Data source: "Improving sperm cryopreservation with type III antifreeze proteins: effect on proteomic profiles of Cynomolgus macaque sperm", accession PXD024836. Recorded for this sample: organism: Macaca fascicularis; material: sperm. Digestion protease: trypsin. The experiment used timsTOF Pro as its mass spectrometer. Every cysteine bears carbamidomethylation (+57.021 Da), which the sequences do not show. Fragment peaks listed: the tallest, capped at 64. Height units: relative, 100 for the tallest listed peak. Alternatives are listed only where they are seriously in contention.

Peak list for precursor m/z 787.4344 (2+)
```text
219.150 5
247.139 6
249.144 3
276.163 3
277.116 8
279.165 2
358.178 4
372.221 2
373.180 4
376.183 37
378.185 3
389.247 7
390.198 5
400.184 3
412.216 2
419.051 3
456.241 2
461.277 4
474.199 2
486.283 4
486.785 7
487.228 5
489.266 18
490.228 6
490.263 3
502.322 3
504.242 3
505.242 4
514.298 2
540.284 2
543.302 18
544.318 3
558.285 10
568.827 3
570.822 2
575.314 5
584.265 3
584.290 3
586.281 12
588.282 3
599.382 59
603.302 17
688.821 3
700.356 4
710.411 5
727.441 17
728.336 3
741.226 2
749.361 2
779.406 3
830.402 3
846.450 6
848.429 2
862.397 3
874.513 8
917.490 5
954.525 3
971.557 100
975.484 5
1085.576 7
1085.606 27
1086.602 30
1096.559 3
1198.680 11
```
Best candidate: VFEINPFQPLITR
Confidence: 0.99
Intensity explained: 79%; Bonds covered: 9 of 12; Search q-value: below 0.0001; Precursor neutral mass: 1572.854 Da
Annotated peaks: 219.150 [a2], 247.139 [b2], 276.163 [y2], 277.116 [int. FE], 358.178 [b3-H2O], 372.221 [y3-NH3], 373.180 [int. PFQ], 376.183 [b3], 389.247 [y3], 390.198 [int. FEI], 486.283 [y8^2+], 487.228 [int. NPFQ], 489.266 [b4], 504.242 [int. FEIN], 543.302 [y9^2+], 575.314 [a5], 586.281 [b5-NH3], 599.382 [y5], 603.302 [b5], 700.356 [b6], 710.411 [y6-NH3], 727.441 [y6], 830.402 [b7-NH3], 874.513 [y7], 954.525 [y8-NH3], 971.557 [y8], 975.484 [b8], 1085.606 [y9], 1086.602 [y9 isotope], 1198.680 [y10]